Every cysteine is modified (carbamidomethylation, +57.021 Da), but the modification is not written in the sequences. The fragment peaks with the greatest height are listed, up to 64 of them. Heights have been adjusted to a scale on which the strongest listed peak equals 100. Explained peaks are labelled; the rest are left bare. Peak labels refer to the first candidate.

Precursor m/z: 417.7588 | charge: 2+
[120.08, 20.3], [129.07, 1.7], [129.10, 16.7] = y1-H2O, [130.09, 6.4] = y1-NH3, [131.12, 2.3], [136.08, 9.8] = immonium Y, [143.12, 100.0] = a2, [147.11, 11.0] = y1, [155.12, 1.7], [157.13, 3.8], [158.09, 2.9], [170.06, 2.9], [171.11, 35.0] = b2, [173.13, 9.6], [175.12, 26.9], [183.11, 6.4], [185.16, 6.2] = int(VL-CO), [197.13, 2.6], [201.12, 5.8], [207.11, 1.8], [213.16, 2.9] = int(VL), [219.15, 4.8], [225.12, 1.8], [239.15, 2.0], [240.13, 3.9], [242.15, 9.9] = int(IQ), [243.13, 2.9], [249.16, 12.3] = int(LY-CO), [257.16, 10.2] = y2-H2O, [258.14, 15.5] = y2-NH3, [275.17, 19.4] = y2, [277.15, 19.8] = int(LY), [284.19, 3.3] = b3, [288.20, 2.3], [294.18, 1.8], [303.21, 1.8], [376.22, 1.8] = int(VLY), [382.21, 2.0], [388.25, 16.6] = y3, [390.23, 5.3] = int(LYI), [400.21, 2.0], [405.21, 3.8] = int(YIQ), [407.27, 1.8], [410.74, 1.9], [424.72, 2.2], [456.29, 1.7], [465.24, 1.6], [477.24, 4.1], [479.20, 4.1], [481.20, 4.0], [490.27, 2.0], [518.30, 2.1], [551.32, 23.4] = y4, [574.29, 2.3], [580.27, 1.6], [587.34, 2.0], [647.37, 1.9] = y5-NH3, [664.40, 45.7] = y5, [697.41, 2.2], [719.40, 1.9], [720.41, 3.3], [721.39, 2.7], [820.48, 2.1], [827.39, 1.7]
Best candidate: AVLYIQK
Posterior probability: 99%
PTMs: none
Molecular formula: C40H67N9O10
Intensity explained: 70%
Bonds covered: 5 of 6
Protein match: Dynein heavy chain 7, axonemal (CELE_W05H9.2, Q23178)
Protein's organism: Caenorhabditis elegans
Precursor neutral mass: 833.503 Da

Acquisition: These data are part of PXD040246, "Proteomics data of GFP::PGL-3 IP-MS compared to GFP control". Biological source: Caenorhabditis elegans. Recorded for this sample: material: embryos; treatment: heat stress (26 °C); extract: GFP-Trap immunoprecipitation. The peptides result from digestion with trypsin. Fragmentation: HCD; instrument: Orbitrap Exploris 480.